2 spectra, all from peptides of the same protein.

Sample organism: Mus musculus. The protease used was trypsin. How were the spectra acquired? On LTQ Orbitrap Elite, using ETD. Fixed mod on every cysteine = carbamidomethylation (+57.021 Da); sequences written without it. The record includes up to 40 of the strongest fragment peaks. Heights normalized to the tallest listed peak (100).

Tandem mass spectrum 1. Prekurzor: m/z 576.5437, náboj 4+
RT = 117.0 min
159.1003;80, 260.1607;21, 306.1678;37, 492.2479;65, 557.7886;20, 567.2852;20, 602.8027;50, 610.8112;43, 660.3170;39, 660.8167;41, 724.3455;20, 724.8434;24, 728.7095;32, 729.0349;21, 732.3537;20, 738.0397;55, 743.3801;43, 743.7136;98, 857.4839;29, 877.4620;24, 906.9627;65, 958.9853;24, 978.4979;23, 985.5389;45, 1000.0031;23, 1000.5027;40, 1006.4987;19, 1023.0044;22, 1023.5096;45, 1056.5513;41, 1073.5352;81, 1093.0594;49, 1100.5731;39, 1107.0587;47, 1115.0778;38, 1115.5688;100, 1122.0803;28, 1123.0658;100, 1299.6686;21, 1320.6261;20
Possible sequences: {"ELEQAIRGADAQEDLRWFR": "confident"}
Peaks accounted for: z_1 = 159.1003 | z_2 = 306.1678 | z_3 = 492.2479 | z_8^2 = 567.2852 | z_9^2 = 602.8027 | z_10^2 = 660.3170 | z_12^2 = 724.3455 | z_17^2 = 1023.0044 | c_2 = 260.1607 | c_7 = 857.4839 | c_9 = 985.5389 | c_10 = 1100.5731 | c_12 = 1299.6686 | c_16^2 = 906.9627 | c_17^2 = 1000.0031 | c_18^2 = 1073.5352 | z_6+H = 877.4620 | z_10+H = 1320.6261 | z_10^2 13C = 660.8167 | z_12^2 13C = 724.8434 | c_17^2 13C = 1000.5027 | z_17^2 13C = 1023.5096

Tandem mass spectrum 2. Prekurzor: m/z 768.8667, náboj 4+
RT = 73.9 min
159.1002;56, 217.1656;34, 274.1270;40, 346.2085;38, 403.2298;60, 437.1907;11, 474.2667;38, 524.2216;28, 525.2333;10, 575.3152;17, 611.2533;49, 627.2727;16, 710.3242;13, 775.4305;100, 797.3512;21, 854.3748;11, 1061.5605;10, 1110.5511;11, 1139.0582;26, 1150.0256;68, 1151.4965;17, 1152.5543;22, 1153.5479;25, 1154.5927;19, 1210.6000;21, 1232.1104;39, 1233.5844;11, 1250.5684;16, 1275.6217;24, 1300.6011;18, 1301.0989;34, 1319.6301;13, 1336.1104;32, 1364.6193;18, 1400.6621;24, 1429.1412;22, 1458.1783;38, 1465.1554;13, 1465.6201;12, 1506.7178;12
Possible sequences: {"KAEGATLSNATGAVESTSQAGDRGSVSSYDR": "confident"}
Peaks accounted for: y_5 = 627.2727 | z_1 = 159.1002 | z_2 = 274.1270 | z_3 = 437.1907 | z_4 = 524.2216 | z_5 = 611.2533 | z_6 = 710.3242 | z_7 = 797.3512 | z_8 = 854.3748 | z_23^2 = 1150.0256 | z_26^2 = 1300.6011 | z_27^2 = 1336.1104 | z_28^2 = 1364.6193 | z_29^2 = 1429.1412 | c_2 = 217.1656 | c_3 = 346.2085 | c_4 = 403.2298 | c_5 = 474.2667 | c_6 = 575.3152 | c_8 = 775.4305 | c_11 = 1061.5605 | c_23^2 = 1110.5511 | c_24^2 = 1139.0582 | c_26^2 = 1232.1104 | c_27^2 = 1275.6217 | c_29^2 = 1400.6621 | c_30^2 = 1458.1783 | z_4+H = 525.2333 | z_26^2 13C = 1301.0989

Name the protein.
Protein kinase C and casein kinase substrate in neurons protein 1 (Pacsin1, Q61644).

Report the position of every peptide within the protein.
ELEQAIRGADAQEDLRWFR (267-285), KAEGATLSNATGAVESTSQAGDRGSVSSYDR (319-349).

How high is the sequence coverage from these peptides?
Out of 441 residues, 50; that is 11%.